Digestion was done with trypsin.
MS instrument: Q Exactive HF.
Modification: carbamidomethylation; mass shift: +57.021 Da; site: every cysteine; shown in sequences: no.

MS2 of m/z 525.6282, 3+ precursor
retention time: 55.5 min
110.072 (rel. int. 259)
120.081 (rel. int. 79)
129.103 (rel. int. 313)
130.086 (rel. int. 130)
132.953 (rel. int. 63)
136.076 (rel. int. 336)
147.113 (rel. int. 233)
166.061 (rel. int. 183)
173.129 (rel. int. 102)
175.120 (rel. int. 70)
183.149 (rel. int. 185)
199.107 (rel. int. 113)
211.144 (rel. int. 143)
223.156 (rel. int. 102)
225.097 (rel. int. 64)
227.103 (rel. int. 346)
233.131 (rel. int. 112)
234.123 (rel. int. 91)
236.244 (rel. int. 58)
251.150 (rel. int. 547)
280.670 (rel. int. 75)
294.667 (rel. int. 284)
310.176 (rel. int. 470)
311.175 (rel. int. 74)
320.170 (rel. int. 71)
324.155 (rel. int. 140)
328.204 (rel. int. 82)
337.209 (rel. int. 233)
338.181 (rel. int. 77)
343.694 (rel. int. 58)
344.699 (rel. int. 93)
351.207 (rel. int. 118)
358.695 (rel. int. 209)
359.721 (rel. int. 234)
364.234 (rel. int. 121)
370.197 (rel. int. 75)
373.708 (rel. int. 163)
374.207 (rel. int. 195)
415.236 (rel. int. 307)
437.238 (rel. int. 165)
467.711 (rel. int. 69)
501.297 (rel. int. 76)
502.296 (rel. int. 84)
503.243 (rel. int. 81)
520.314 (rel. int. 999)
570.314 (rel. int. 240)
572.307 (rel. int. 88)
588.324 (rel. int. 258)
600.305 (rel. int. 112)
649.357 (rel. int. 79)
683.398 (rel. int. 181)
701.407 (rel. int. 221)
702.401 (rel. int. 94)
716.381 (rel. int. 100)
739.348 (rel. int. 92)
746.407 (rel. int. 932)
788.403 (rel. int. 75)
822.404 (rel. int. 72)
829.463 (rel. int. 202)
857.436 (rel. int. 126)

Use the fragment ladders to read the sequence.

Neutral precursor mass: 1573.863 Da, from m/z 525.6282 at charge 3+.

Stepping through the y ions from the C-terminus, beginning from water plus a proton (19.018):
y1 147.113: +128.095 = K
y2 310.176: +163.063 = Y
y4 520.314: +210.138 = perhaps L/I + P (order unknown)
y5 649.357: +129.043 = E
y6 746.407: +97.050 = P
Going from the last y ion to the whole peptide (MH+): 828.46 = a gap that this step does not resolve

b ladder from the N-terminus, baseline proton = 1.007:
b2 251.150: +250.143 = perhaps H + L/I (order unknown)
b3 364.234: +113.084 = L/I
b4 501.297: +137.063 = H
b5 588.324: +87.027 = S
b6 701.407: +113.083 = L/I
b7 829.463: +128.056 = Q

From these steps alone: [gap 250.143]LHSLQPE[gap 210.138]YK. L stands for leucine or isoleucine, which have the same mass.

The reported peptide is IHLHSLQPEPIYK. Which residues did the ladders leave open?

IH accounts for the 250.143 gap (calc. 250.143).
PI accounts for the 210.138 gap (calc. 210.137).
Calculated mass 1573.862 Da; observed 1573.863 Da.

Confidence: 99%
Fragment annotation: 110.072 Imm-H, 129.103 y_1-H2O, 130.086 y_1-NH3, 136.076 Imm-Y, 147.113 y_1, 183.149 int. PI-CO, 199.107 int. PE-CO, 211.144 int. PI, 223.156 a_2, 225.097 int. HS, 227.103 int. PE, 251.150 b_2, 294.667 b_5++, 310.176 y_2, 320.170 int. LHS-H2O, 324.155 int. PEP, 338.181 int. LHS, 351.207 b_6++, 364.234 b_3, 373.708 y_6++, 374.207 int. PIY, 415.236 b_7++, 437.238 int. PEPI, 501.297 b_4, 520.314 y_4, 570.314 b_5-H2O, 588.324 b_5, 600.305 int. PEPIY, 649.357 y_5, 683.398 b_6-H2O, 701.407 b_6, 746.407 y_6, 829.463 b_7, 857.436 y_7-NH3